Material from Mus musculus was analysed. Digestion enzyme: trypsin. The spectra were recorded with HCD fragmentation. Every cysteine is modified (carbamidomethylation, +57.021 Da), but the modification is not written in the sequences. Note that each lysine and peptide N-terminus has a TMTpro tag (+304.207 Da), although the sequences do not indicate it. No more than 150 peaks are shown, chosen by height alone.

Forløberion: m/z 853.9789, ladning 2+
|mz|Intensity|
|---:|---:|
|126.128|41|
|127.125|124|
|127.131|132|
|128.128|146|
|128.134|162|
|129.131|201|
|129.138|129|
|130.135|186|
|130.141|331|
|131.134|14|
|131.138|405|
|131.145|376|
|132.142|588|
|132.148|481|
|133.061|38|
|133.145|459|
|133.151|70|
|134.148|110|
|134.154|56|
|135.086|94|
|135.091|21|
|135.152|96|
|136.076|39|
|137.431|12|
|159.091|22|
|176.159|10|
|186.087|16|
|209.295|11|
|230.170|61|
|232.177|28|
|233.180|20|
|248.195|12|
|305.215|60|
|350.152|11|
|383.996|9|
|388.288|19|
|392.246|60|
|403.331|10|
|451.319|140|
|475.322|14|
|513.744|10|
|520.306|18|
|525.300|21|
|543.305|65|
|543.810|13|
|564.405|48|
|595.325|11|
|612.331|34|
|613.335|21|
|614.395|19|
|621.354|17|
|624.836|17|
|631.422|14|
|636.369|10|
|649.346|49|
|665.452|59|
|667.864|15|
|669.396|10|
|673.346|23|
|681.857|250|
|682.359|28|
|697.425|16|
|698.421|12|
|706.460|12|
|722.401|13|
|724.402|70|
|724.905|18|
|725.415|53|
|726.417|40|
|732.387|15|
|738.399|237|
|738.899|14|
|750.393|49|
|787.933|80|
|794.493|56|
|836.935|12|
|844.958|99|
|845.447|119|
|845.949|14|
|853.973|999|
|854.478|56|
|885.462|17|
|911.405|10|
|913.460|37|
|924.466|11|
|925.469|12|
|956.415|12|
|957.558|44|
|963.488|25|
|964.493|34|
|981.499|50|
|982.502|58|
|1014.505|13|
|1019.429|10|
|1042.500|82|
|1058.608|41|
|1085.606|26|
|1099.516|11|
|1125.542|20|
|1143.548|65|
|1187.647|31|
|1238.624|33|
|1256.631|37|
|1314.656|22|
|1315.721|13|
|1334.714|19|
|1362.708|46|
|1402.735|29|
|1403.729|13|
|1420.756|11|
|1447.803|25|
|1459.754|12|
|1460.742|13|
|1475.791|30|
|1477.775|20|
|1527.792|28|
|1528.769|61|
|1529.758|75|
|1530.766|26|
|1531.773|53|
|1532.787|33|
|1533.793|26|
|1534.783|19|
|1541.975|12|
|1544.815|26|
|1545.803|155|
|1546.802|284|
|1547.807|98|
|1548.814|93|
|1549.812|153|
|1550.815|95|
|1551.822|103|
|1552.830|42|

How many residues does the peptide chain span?
Residues: 9.

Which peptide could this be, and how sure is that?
{"SQETYETLK": "secure, 99%"}

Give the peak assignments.
451.319 (y1), 564.405 (y2), 665.452 (y3), 794.493 (y4), 957.558 (y5), 1058.608 (y6), 1187.647 (y7), 392.246 (b1), 520.306 (b2), 649.346 (b3), 750.393 (b4), 913.460 (b5), 1042.500 (b6), 1143.548 (b7), 1256.631 (b8), 732.387 (b4-H2O), 1125.542 (b7-H2O), 1238.624 (b8-H2O), 621.354 (a3), 722.401 (a4), 885.462 (a5), 1014.505 (a6), 853.973 (prec++), 136.076 (imm(Y)), 305.215 (tag ion), 126.128 (tag reporter), 127.125 (tag reporter), 127.131 (tag reporter), 128.128 (tag reporter), 128.134 (tag reporter), 129.131 (tag reporter), 129.138 (tag reporter), 130.135 (tag reporter), 130.141 (tag reporter), 131.134 (tag reporter), 131.138 (tag reporter), 131.145 (tag reporter), 132.142 (tag reporter), 132.148 (tag reporter), 133.145 (tag reporter), 133.151 (tag reporter), 134.148 (tag reporter), 134.154 (tag reporter), 135.152 (tag reporter), 854.478 (prec++ M+1)

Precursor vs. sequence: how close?
The m/z should be 853.9765 in theory, so the error is +2.9 ppm.

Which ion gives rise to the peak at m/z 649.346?
The peak at m/z 649.346 is assigned to b3, which represents the first 3 residues (SQE), charge 1+.

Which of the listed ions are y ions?
y1, y2, y3, y4, y5, y6 and y7.